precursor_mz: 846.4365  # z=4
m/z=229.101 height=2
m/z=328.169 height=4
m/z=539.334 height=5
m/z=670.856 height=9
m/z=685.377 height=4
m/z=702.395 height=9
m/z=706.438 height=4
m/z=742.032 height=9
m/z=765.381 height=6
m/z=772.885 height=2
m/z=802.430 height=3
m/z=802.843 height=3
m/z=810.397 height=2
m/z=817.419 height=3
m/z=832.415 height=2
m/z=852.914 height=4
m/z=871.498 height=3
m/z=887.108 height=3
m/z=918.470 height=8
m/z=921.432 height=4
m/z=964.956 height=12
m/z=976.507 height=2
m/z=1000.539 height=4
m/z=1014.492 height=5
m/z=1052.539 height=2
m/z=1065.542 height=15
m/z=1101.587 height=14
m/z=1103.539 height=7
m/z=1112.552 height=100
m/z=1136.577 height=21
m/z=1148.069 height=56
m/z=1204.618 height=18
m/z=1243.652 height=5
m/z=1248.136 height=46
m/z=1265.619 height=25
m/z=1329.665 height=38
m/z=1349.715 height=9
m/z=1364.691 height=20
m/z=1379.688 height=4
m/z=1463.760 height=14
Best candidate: GITVASPVYSIAPVVSHC(cam)SGPYVQLDEAGRPR, very likely
PTMs: carbamidomethylation on C18 | Error: +0.9 ppm | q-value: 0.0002
Peaks accounted for:
m/z=229.101 height=2 assignment=?
m/z=328.169 height=4 assignment=?
m/z=539.334 height=5 assignment=?
m/z=670.856 height=9 assignment=?
m/z=685.377 height=4 assignment=y6
m/z=702.395 height=9 assignment=?
m/z=706.438 height=4 assignment=?
m/z=742.032 height=9 assignment=y20^3
m/z=765.381 height=6 assignment=?
m/z=772.885 height=2 assignment=y14^2
m/z=802.430 height=3 assignment=?
m/z=802.843 height=3 assignment=?
m/z=810.397 height=2 assignment=?
m/z=817.419 height=3 assignment=?
m/z=832.415 height=2 assignment=y23^3
m/z=852.914 height=4 assignment=y15^2
m/z=871.498 height=3 assignment=?
m/z=887.108 height=3 assignment=?
m/z=918.470 height=8 assignment=?
m/z=921.432 height=4 assignment=y16^2
m/z=964.956 height=12 assignment=y17^2
m/z=976.507 height=2 assignment=?
m/z=1000.539 height=4 assignment=?
m/z=1014.492 height=5 assignment=y18^2
m/z=1052.539 height=2 assignment=?
m/z=1065.542 height=15 assignment=?
m/z=1101.587 height=14 assignment=?
m/z=1103.539 height=7 assignment=y20-H2O^2
m/z=1112.552 height=100 assignment=y20^2
m/z=1136.577 height=21 assignment=?
m/z=1148.069 height=56 assignment=y21^2
m/z=1204.618 height=18 assignment=y22^2
m/z=1243.652 height=5 assignment=?
m/z=1248.136 height=46 assignment=y23^2
m/z=1265.619 height=25 assignment=?
m/z=1329.665 height=38 assignment=y24^2
m/z=1349.715 height=9 assignment=?
m/z=1364.691 height=20 assignment=?
m/z=1379.688 height=4 assignment=?
m/z=1463.760 height=14 assignment=?

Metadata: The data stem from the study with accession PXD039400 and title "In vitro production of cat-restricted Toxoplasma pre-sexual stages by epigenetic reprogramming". Organisms in this study: Homo sapiens and Toxoplasma gondii RH. Experimental condition: strain: RH AP2XII-1 mAID / AP2XI-2 mAID; material: infected human foreskin fibroblast cells; genotype: AP2XII-1 and AP2XI-2 conditional double knockdown (auxin-inducible degron); treatment: indole-3-acetic acid (AP2 depletion); time: 48 h; medium: DMEM with 10% fetal bovine serum. The digest was prepared with trypsin. Note that the instrument was Q Exactive HF.